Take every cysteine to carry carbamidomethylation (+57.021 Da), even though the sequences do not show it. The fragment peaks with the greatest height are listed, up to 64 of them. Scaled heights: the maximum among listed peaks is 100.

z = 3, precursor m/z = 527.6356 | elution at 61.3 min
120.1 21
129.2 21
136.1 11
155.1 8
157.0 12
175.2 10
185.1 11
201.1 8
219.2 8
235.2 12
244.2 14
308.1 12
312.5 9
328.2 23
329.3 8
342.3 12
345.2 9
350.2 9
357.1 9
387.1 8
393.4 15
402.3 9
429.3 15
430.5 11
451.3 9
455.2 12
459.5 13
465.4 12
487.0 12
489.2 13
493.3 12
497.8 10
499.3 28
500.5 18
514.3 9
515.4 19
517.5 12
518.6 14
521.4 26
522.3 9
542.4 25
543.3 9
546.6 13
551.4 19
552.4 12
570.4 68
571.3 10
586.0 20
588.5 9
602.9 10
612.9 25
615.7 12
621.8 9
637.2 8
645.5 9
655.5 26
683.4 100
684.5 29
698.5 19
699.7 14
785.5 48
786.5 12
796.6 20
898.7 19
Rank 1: NRLDAIISFGHLPK
Certainty: confident
Also possible: nothing close
Modifications: none
Formula: C72H117N21O19
Calculated mass: 1579.8835 Da
Precursor mass error: +1.0 ppm
Explained intensity: 46%
Protein's organism: Methylorubrum extorquens
Precursor neutral mass: 1579.885 Da
What each peak is:
imm(F): 120.1
y1-H2O: 129.2
b2²⁺: 136.1
y2: 244.2
b6²⁺: 342.3
y7²⁺: 393.4
b4: 499.3
y5: 551.4
b5: 570.4
b5 isotope: 571.3
b11²⁺: 612.9
b6: 683.4
b6 isotope: 684.5
y6: 698.5
y7: 785.5
y7 isotope: 786.5
b7: 796.6
y8: 898.7

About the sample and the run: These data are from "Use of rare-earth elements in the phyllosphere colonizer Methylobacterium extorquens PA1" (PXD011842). Material from Methylorubrum extorquens PA1 was analysed. Proteins were digested with trypsin. Spectra were recorded on Orbitrap Fusion using HCD fragmentation. Expect fragment mass errors of up to 0.5 m/z.